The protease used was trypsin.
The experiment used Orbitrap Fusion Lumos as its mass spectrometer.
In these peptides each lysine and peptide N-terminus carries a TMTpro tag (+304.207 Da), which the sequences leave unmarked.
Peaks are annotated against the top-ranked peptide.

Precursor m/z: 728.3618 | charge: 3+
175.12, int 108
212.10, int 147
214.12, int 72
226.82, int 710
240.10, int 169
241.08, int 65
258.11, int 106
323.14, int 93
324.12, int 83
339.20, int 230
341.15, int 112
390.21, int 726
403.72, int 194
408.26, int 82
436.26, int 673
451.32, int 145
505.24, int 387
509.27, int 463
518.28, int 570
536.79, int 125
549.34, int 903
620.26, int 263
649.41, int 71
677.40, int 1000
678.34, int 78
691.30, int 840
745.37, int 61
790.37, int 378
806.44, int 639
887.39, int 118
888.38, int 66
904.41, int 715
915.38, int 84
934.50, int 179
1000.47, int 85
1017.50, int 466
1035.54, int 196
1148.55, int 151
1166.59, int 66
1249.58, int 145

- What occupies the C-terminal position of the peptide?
  The residue is arginine (R).

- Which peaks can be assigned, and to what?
  175.12 y1; 390.21 y4; 505.24 y5; 620.26 y6; 691.30 y7; 790.37 y8; 904.41 y9; 1017.50 y10; 1249.58 y12; 436.26 b1; 549.34 b2; 677.40 b3; 806.44 b4; 934.50 b5; 1035.54 b6; 1166.59 b7; 887.39 y9-NH3; 1000.47 y10-NH3; 408.26 a1; 649.41 a3; 214.12 int NV; 240.10 int QE-H2O; 258.11 int QE

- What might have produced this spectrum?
  MIQEQTMLNVADN[+0.9840]SGAR (99%)

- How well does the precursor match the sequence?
  Calculated m/z 728.3634 implies an error of -2.2 ppm.

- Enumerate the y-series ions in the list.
  y1, y4, y5, y6, y7, y8, y9, y10 and y12.

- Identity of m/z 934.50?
  The peak at m/z 934.50 belongs to b5, i.e. the first 5 residues (MIQEQ), charge 1+.

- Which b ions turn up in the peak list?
  b1, b2, b3, b4, b5, b6 and b7.